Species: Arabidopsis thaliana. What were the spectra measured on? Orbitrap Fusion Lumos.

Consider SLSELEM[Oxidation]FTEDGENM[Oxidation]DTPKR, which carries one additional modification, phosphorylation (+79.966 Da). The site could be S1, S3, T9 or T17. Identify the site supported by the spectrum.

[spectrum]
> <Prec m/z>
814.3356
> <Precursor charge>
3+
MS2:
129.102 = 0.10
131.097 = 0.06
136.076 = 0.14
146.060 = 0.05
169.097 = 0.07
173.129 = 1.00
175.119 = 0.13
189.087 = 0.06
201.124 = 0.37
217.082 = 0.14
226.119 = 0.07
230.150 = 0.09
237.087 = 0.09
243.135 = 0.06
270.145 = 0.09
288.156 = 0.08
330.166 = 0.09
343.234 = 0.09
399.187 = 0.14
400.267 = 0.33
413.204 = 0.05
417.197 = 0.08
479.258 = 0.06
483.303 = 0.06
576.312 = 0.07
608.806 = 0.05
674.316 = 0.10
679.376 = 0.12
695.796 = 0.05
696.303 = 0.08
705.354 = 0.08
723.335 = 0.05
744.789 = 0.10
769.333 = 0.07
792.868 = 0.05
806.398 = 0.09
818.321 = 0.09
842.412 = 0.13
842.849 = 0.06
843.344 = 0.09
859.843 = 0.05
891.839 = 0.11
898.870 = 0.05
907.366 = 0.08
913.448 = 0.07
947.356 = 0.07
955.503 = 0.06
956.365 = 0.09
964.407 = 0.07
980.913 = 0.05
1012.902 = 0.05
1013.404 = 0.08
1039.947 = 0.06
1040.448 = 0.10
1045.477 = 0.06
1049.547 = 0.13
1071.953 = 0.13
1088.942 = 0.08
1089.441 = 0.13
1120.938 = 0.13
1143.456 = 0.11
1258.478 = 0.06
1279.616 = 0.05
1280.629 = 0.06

Placement on T17 fits y5 at 696.303, y6 at 843.344 and y9 at 1143.456; placement on T9 does not. A fit to y12^2+ at 744.789, y14^2+ at 891.839 and y9 at 1143.456 is obtained with T17 and not with S3. b2 at 201.124, y14^2+ at 891.839 and y18^2+ at 1120.938 will fit T17 but will not fit S1. The modification is placed on T17, which gives SLSELEM[Oxidation]FTEDGENM[Oxidation]DT[Phospho]PKR.

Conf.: 99%
Matched peaks: 175.119 y1, 400.267 y3, 696.303 y5, 843.344 y6, 1143.456 y9, 1258.478 y10, 744.789 y12^2+, 818.321 y13^2+, 891.839 y14^2+, 956.365 y15^2+, 1012.902 y16^2+, 1120.938 y18^2+, 201.124 b2, 288.156 b3, 417.197 b4, 483.303 y4-H3PO4, 1045.477 y9-H3PO4, 695.796 y12-H3PO4^2+, 769.333 y13-H3PO4^2+, 842.849 y14-H3PO4^2+, 859.843 y14-CH4SO^2+, 907.366 y15-H3PO4^2+, 947.356 y15-H2O^2+, 980.913 y16-CH4SO^2+, 1071.953 y18-H3PO4^2+, 1088.942 y18-CH4SO^2+, 270.145 b3-H2O, 399.187 b4-H2O, 173.129 a2, 189.087 SE-CO internal, 217.082 SE internal, 243.135 EL internal, 330.166 LSE internal, 1013.404 y16^2+ M+1, 1089.441 y18-CH4SO^2+ M+1